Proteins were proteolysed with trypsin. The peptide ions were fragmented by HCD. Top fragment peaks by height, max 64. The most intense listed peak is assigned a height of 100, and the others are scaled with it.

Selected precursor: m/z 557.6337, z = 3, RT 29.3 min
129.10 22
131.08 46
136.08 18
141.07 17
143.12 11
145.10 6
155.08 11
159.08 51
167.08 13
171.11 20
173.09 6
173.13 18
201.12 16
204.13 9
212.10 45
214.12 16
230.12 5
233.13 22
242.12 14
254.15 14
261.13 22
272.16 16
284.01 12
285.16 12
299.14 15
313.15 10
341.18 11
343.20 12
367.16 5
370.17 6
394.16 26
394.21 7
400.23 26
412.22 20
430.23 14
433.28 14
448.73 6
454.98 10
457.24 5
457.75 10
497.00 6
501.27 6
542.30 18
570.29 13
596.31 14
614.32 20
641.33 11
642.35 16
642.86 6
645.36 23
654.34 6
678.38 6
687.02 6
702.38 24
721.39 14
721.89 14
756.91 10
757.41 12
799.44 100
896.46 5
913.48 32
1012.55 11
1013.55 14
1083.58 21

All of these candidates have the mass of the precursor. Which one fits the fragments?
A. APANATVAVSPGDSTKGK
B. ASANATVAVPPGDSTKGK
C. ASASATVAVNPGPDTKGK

C = ASASATVAVNPGPDTKGK. Match counts for b and y ions: 2 for A, 6 for B and 16 for C.

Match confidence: 99%
Labelled peaks:
| m/z | ion |
|---|---|
| 799.44 | y8 |
| 159.08 | b2 |
| 131.08 | a2 |
| 212.10 | b3-H2O |
| 913.48 | y9 |
| 400.23 | y8++ |
| 702.38 | y7 |
| 645.36 | y6 |
| 129.10 | y1-H2O |
| 1083.58 | y11 |
| 171.11 | int. VA |
| 173.13 | int. TV-CO |
| 542.30 | y11++ |
| 141.07 | b2-H2O |
| 272.16 | int. ATV |
| 214.12 | int. VN |
| 642.35 | y13++ |
| 201.12 | int. TV |
| 299.14 | b4-H2O |
| 433.28 | y4 |
| 721.89 | y15++ 13C |
| 721.39 | y15++ |
| 596.31 | int. PGPDTK |
| 1013.55 | y10 13C |
| 254.15 | int. ATV-H2O |
| 570.29 | b7-H2O |
| 285.16 | int. AVN |
| 343.20 | int. ATVA |
| 757.41 | y16++ 13C |
| 1012.55 | y10 |
| 155.08 | int. PG |
| 143.12 | int. VA-CO |
| 641.33 | b8-H2O |
| 756.91 | y16++ |
| 204.13 | y2 |
| 173.09 | int. AT |
| 145.10 | int. AT-CO |
| 370.17 | b5-H2O |
| 448.73 | y9-NH3++ |
| 457.24 | y9++ |
| 896.46 | y9-NH3 |
| 230.12 | b3 |
| 367.16 | int. PGPD |